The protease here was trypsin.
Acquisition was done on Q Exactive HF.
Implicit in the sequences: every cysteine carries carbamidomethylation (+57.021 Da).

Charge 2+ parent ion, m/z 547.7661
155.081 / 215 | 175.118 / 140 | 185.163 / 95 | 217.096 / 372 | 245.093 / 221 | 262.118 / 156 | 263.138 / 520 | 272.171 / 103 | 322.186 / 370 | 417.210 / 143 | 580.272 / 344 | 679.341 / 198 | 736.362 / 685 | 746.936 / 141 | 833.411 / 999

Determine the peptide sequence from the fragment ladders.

The precursor's neutral mass is 1093.518 Da, given m/z 547.7661 and charge 2+.

y series, C-terminal end first, starting from the mass of water plus a proton (19.018):
y1 175.118: +156.100 = R
y2 322.186: +147.068 = F
y4 580.272: +258.086 = possibly E + E
y5 679.341: +99.069 = V
y6 736.362: +57.021 = G
y7 833.411: +97.049 = P
From the last y ion up to MH+: 261.11 = possibly F + N

Partial sequence: <gap 261.11>PGV<gap 258.086>FR.

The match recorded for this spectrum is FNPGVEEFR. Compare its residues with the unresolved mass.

FN accounts for the 261.11 gap (calc. 261.111).
EE accounts for the 258.086 gap (calc. 258.085).
The whole peptide comes to 1093.519 Da, against 1093.518 measured.

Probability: 0.99
Matched peaks: y1 (175.118), y2 (322.186), y4 (580.272), y5 (679.341), y6 (736.362), y7 (833.411), y7++ (417.210), b2 (262.118), b2-NH3 (245.093), int. PG (155.081)